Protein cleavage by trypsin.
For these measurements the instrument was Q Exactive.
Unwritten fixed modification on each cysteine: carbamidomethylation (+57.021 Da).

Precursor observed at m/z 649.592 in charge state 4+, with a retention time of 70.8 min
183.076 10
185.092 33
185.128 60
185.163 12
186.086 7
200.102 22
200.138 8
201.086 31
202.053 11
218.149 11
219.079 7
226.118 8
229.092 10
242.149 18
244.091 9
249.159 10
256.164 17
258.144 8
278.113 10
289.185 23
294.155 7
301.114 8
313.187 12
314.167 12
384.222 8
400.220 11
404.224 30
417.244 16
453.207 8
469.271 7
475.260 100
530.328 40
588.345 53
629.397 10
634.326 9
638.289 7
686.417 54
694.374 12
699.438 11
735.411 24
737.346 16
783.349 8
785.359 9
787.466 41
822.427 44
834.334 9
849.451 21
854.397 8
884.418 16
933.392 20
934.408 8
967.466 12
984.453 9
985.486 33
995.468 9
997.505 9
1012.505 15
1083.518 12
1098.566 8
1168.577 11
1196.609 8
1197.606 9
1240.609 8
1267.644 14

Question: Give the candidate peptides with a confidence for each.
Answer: ALAQFSGGDHALVIAGDGQTGVLQAAK (confident)

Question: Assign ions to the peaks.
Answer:
185.128	b2
200.138	y2-H2O
218.149	y2
242.149	int IAG
244.091	int AGD
256.164	b3
258.144	int TGV
289.185	y3
301.114	int DGQ
313.187	int LAQ
384.222	b4
400.220	y4-NH3
417.244	y4
530.328	y5
629.397	y6
634.326	b13²⁺
686.417	y7
787.466	y8
984.453	b10
1168.577	b12
1197.606	y13-H2O
1267.644	b13
Probably mixed in: AM[Oxidation]DENKEVYNFLASAAR, 3+, precursor 648.97. Ions: b2 219.079, y4 404.224, y5 475.260, y6 588.345, y7 735.411, y8 849.451, b8 933.392